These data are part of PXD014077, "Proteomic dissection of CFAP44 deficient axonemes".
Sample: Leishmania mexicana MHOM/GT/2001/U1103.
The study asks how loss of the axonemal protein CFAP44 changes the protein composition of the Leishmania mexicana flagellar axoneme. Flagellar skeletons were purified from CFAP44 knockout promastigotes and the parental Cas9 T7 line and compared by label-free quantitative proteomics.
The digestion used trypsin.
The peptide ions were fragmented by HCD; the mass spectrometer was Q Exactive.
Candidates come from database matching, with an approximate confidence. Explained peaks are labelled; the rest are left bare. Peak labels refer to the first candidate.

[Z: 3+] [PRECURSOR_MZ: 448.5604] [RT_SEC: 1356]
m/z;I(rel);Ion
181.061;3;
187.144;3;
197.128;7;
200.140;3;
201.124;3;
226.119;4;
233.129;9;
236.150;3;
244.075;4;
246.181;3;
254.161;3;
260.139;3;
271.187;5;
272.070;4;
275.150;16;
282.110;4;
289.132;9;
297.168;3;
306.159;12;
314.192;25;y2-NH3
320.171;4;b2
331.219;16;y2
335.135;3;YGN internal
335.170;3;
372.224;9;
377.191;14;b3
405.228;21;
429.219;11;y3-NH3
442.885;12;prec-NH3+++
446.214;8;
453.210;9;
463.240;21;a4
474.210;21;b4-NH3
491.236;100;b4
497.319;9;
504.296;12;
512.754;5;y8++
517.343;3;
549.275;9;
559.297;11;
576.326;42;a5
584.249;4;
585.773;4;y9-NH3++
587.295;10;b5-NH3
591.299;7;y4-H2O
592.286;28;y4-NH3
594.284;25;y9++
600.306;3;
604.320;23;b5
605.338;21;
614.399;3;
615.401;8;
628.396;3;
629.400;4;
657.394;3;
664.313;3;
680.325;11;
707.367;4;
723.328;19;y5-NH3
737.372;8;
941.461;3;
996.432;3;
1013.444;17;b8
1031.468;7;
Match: RYGNIMYDRR
P(correct): 0.99
Modified residues: none
Molecular formula: C57H90N20O16S
Mass error: +2.2 ppm
Share of listed intensity explained: 59%
Source protein: Radial spoke protein 3 (LMXM_27_0520, E9AYV3)
Location: 48-57
Precursor neutral mass: 1342.659 Da
Stretches of unproven order: M6-D8